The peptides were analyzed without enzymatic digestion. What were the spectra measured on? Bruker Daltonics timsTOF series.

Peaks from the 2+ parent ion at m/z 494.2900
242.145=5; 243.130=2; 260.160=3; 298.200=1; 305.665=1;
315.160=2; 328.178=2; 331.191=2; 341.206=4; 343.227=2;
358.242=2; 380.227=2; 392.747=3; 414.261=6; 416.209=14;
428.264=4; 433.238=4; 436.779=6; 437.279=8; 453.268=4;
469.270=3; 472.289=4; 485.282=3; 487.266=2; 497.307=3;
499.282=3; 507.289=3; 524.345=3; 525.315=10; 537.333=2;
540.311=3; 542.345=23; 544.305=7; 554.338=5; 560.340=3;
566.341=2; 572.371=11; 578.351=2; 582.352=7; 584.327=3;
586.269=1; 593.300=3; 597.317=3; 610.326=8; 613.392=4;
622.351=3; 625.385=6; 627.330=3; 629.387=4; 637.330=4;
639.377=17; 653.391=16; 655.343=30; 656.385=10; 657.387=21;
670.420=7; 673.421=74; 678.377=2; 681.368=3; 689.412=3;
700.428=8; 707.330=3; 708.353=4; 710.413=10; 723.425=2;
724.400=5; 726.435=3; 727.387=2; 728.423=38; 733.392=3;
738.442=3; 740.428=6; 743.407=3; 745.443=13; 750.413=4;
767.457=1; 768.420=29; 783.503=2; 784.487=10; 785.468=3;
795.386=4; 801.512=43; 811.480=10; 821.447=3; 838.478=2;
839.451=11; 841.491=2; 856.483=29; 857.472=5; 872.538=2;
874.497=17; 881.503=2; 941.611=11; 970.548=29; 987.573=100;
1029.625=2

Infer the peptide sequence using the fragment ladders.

With m/z 494.2900 and charge 2+, the precursor has a neutral mass of 986.565 Da.

y ions in order from the C-terminus, measured from water plus a proton (19.018):
y2 260.160: +241.142 = possibly L/I + Q (order not shown)
y3 331.191: +71.031 = A
y5 572.371: +241.180 = possibly K + L/I (order not shown)
y6 673.421: +101.050 = T
y7 801.512: +128.091 = K
y8 872.538: +71.026 = A
From the last y ion up to MH+: 115.03 = D

b ions, from the N-terminus, starting at a proton (1.007):
b ion 315.160: +314.153 = possibly Q + W (order not shown)
b ion 416.209: +101.049 = T
b ion 544.305: +128.096 = K
b ion 657.387: +113.082 = L/I
b ion 728.423: +71.036 = A
b ion 856.483: +128.060 = Q
Spacing between the final b ion and MH+ minus water: 113.08 = L/I

The peptide matched here is DAKTKLAQL; its mass is calculated as 986.576 Da. Telling L from I takes more than these masses.

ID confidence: secure
Marked peaks: y2-H2O (242.145) | y2-NH3 (243.130) | y2 (260.160) | b3 (315.160) | y3 (331.191) | internal-TKL (343.227) | internal-KTK (358.242) | y7-NH3(2+) (392.747) | internal-TKLA (414.261) | b4 (416.209) | y8-NH3(2+) (428.264) | y8(2+) (436.779) | parent-H2O(2+) (485.282) | b5 (544.305) | y5 (572.371) | a6 (629.387) | b6-H2O (639.377) | y6-NH3 (656.385) | b6 (657.387) | y6 (673.421) | a7 (700.428) | b7-H2O (710.413) | b7 (728.423) | y7-H2O (783.503) | y7-NH3 (784.487) | y7 (801.512) | b8-H2O (838.478) | b8-NH3 (839.451) | b8 (856.483) | b8 iso1 (857.472) | y8 (872.538) | parent (987.573)